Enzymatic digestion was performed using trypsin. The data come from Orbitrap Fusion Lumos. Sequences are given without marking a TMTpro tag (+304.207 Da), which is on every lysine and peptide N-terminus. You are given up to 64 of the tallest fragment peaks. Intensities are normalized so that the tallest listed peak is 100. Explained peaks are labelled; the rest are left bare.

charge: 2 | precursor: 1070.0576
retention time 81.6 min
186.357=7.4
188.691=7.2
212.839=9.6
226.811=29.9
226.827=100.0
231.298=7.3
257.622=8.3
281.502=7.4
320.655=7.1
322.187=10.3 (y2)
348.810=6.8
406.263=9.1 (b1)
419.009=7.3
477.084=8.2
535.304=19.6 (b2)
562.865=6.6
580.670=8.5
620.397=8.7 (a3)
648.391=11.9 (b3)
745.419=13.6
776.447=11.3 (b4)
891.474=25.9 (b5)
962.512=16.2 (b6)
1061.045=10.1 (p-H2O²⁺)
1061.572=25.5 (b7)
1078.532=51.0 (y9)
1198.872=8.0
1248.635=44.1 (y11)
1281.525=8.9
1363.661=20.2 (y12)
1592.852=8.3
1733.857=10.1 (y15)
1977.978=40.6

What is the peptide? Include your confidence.
TQ[Deamidated]LQDAVPMTLGQEFR (99%)

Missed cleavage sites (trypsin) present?
No site was missed.